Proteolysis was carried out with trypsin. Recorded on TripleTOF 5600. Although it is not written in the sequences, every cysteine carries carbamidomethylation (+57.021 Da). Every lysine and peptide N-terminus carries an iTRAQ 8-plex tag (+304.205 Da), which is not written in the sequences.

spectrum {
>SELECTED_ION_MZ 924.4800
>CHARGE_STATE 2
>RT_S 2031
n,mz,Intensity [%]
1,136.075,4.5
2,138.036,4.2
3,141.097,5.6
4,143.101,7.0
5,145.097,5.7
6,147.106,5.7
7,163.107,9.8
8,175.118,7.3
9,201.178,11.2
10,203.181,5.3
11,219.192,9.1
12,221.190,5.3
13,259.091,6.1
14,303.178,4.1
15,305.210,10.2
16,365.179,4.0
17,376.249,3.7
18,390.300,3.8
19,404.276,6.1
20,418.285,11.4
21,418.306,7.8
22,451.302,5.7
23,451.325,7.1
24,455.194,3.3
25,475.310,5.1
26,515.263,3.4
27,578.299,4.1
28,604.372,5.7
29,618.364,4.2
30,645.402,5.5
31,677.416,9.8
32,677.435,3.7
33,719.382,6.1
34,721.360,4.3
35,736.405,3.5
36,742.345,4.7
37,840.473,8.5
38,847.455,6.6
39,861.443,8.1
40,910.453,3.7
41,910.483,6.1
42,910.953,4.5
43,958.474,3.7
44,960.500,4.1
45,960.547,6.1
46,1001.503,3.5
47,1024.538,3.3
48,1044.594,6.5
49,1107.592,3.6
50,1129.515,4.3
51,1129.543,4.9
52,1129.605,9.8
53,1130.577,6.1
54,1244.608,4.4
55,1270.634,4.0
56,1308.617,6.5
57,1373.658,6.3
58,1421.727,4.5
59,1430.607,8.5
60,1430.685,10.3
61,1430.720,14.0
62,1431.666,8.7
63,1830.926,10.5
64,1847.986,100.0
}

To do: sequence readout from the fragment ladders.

Converting the precursor at m/z 924.4800 (2+) to neutral mass gives 1846.945 Da.

y series read C-terminus first; origin at water plus a proton (19.018):
y1 175.118: +156.100 = R
y2 303.178: +128.060 = Q
y4 578.299: +275.121 = a gap that fits F + Q (order open)
y? 1001.503: +423.204 = a gap of unknown composition
y? 1244.608: +243.105 = a gap that fits D + Q, or E + N, or G + W (order open)
y? 1373.658: +129.050 = E
y? 1430.685: +57.027 = G
Step from the last y ion to MH+: 417.27 = L/I with the terminal +304.21

b series read N-terminus first; origin at a proton (1.007):
b2 475.310: +474.303 = a gap that fits A + V, or G + L/I, after taking off the terminal +304.21 (order open)
b3 604.372: +129.062 = E
b4 719.382: +115.010 = D
b5 847.455: +128.073 = Q
b6 960.547: +113.092 = L/I

From b 960.547, y 578.299 and the neutral mass: 310.11 = a gap that fits F + Y, or M(+15.99) + Y (order open)

Sequence with mass gaps: LGEDQL(310.11 Da)(275.121 Da)QR. Mass does not tell L from I, so L stands for either.

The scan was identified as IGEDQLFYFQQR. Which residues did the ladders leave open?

310.11 Da is FY, whose residues add up to 310.132.
275.121 Da is FQ, whose residues add up to 275.127.
Whole peptide: calculated 1846.952 Da, measured 1846.945.

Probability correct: 99%
Annotation:
y(1) 175.118
y(2) 303.178
y(4) 578.299
y(7) 1001.503
y(9) 1244.608
y(10) 1373.658
y(11) 1430.685
b(2) 475.310
b(3) 604.372
b(4) 719.382
b(5) 847.455
b(6) 960.547
b(7) 1107.592
a(1) 390.300
imm(Y) 136.075